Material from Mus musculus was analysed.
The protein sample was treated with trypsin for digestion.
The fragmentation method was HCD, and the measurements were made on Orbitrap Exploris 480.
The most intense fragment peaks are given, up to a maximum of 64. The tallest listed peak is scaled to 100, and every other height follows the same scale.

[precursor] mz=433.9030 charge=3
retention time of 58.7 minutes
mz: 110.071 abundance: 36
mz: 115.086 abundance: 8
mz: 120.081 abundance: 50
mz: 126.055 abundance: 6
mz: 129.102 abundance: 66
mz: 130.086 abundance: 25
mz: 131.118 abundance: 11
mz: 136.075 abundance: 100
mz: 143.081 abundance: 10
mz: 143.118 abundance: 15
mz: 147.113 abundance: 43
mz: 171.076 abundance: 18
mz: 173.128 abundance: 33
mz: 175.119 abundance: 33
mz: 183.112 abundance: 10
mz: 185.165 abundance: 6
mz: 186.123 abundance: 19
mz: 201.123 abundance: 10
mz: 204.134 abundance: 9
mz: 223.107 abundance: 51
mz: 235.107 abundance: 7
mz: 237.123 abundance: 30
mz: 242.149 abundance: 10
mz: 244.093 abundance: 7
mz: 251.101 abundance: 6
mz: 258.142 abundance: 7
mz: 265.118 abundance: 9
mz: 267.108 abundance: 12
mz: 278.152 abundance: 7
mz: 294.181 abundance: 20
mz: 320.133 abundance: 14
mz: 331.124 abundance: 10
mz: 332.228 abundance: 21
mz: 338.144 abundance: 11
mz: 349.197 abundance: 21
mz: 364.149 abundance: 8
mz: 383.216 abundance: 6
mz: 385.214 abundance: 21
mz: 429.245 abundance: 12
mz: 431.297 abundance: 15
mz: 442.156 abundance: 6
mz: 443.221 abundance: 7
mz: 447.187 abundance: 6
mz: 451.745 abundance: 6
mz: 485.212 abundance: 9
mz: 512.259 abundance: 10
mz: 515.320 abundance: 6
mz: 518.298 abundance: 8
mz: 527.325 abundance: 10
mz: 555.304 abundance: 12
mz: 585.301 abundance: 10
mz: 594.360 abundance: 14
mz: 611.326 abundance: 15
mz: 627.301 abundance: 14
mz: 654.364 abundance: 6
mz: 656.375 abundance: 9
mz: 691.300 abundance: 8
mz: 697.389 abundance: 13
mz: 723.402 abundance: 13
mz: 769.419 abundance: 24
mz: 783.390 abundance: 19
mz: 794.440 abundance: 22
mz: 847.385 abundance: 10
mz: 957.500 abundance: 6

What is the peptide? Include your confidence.
IQTYAEYVGKK
Confidence in the match: 99%

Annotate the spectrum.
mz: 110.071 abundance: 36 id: ?
mz: 115.086 abundance: 8 id: ?
mz: 120.081 abundance: 50 id: ?
mz: 126.055 abundance: 6 id: ?
mz: 129.102 abundance: 66 id: y1-H2O
mz: 130.086 abundance: 25 id: y1-NH3
mz: 131.118 abundance: 11 id: ?
mz: 136.075 abundance: 100 id: imm. Y
mz: 143.081 abundance: 10 id: ?
mz: 143.118 abundance: 15 id: ?
mz: 147.113 abundance: 43 id: y1
mz: 171.076 abundance: 18 id: ?
mz: 173.128 abundance: 33 id: ?
mz: 175.119 abundance: 33 id: ?
mz: 183.112 abundance: 10 id: ?
mz: 185.165 abundance: 6 id: ?
mz: 186.123 abundance: 19 id: ?
mz: 201.123 abundance: 10 id: ?
mz: 204.134 abundance: 9 id: ?
mz: 223.107 abundance: 51 id: ?
mz: 235.107 abundance: 7 id: ?
mz: 237.123 abundance: 30 id: ?
mz: 242.149 abundance: 10 id: b2
mz: 244.093 abundance: 7 id: ?
mz: 251.101 abundance: 6 id: ?
mz: 258.142 abundance: 7 id: ?
mz: 265.118 abundance: 9 id: ?
mz: 267.108 abundance: 12 id: ?
mz: 278.152 abundance: 7 id: ?
mz: 294.181 abundance: 20 id: ?
mz: 320.133 abundance: 14 id: ?
mz: 331.124 abundance: 10 id: ?
mz: 332.228 abundance: 21 id: y3
mz: 338.144 abundance: 11 id: ?
mz: 349.197 abundance: 21 id: ?
mz: 364.149 abundance: 8 id: int YAE
mz: 383.216 abundance: 6 id: ?
mz: 385.214 abundance: 21 id: ?
mz: 429.245 abundance: 12 id: ?
mz: 431.297 abundance: 15 id: y4
mz: 442.156 abundance: 6 id: ?
mz: 443.221 abundance: 7 id: ?
mz: 447.187 abundance: 6 id: ?
mz: 451.745 abundance: 6 id: ?
mz: 485.212 abundance: 9 id: ?
mz: 512.259 abundance: 10 id: ?
mz: 515.320 abundance: 6 id: ?
mz: 518.298 abundance: 8 id: ?
mz: 527.325 abundance: 10 id: ?
mz: 555.304 abundance: 12 id: ?
mz: 585.301 abundance: 10 id: ?
mz: 594.360 abundance: 14 id: y5
mz: 611.326 abundance: 15 id: ?
mz: 627.301 abundance: 14 id: ?
mz: 654.364 abundance: 6 id: ?
mz: 656.375 abundance: 9 id: ?
mz: 691.300 abundance: 8 id: ?
mz: 697.389 abundance: 13 id: ?
mz: 723.402 abundance: 13 id: y6
mz: 769.419 abundance: 24 id: ?
mz: 783.390 abundance: 19 id: ?
mz: 794.440 abundance: 22 id: y7
mz: 847.385 abundance: 10 id: ?
mz: 957.500 abundance: 6 id: y8

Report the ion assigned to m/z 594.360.
m/z 594.360 is assigned as y5, that is, the last 5 residues (YVGKK), charge 1+.

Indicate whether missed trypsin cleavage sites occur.
The missed-cleavage count is 1, with no cut after K10.